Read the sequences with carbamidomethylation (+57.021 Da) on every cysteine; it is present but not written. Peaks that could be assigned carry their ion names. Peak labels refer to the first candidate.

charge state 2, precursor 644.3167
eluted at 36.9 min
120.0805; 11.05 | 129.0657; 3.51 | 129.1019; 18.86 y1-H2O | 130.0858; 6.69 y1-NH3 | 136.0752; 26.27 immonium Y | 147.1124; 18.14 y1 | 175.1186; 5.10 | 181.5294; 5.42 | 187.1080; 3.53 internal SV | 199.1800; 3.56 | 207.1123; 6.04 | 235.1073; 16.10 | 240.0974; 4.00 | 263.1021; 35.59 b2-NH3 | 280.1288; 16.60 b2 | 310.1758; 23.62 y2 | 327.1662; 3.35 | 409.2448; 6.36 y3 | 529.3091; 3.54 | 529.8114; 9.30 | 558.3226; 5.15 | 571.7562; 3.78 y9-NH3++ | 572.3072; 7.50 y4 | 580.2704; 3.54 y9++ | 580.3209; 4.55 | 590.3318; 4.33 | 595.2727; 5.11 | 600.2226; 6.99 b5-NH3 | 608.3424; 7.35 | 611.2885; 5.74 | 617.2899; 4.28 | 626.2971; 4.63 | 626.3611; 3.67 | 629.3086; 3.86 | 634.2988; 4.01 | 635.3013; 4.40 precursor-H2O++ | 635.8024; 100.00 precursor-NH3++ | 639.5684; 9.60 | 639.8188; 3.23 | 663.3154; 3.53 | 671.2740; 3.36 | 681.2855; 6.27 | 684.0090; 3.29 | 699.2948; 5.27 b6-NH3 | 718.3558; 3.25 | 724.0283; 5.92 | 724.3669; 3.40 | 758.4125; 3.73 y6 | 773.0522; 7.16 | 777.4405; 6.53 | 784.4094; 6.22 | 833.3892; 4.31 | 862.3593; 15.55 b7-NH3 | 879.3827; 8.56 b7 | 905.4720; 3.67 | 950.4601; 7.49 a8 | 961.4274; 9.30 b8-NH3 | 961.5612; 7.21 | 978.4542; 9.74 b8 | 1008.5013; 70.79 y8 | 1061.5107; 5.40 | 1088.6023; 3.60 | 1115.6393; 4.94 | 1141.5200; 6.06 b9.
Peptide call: KESYSVYVYK and a sodium ion in place of a proton (+21.982 Da), position not fixed by the fragments (90%)

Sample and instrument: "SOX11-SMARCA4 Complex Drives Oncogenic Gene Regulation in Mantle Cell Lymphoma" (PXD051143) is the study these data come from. organism=Homo sapiens. Sample details: strain: JVM2; material: nuclear protein extract; genotype: BioID2 only (control); treatment: doxycycline 0.1 ug/mL and biotin 50 uM; time: 24 h; extract: streptavidin pull-down of biotinylated proteins. The enzyme used for digestion was trypsin. Spectra were recorded on Orbitrap Fusion Lumos using HCD fragmentation.